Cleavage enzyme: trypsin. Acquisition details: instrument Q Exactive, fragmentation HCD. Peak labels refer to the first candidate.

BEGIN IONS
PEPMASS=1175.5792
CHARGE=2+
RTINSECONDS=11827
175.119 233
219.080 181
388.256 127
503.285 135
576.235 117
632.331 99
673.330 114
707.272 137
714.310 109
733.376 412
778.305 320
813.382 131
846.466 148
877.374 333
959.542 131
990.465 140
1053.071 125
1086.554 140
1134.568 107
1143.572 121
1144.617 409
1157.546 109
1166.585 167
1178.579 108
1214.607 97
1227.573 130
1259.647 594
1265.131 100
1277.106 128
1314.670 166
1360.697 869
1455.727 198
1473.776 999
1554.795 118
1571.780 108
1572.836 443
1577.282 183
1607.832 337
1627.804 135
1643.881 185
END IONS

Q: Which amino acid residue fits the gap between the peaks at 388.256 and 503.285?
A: Difference 115.029, in line with aspartate (D) (residue mass 115.027).

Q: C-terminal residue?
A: It is lysine (K).

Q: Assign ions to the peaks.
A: y4 (388.256) | y5 +D (503.285) | y6 +E (632.331) | y7 +T (733.376) | y8 +I (846.466) | y9 +L (959.542) | y11 +GQ (1144.617) | y12 +N[Deamidated] (1259.647) | y13 +T (1360.697) | y14 +L (1473.776) | y15 +V (1572.836) | y16 +A (1643.881) | b2 +AM[Oxidation] (219.080) | b5 +LED (576.235) | b6 +M (707.272) | b7 +A (778.305) | b8 +V (877.374) | b9 +L (990.465) | b7-CH4SO (714.310) | b8-CH4SO (813.382) | prec-H2O++ (1166.585)

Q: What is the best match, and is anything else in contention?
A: AM[Oxidation]LEDMAVLTN[Deamidated]GQLITEDAGLK [99%]

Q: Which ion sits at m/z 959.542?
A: At m/z 959.542 the ion is y9, which denotes the last 9 residues (LITEDAGLK), charge 1+.

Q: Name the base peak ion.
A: Ion y14 is the peak at m/z 1473.776: the last 14 residues (LTNGQLITEDAGLK), charge 1+.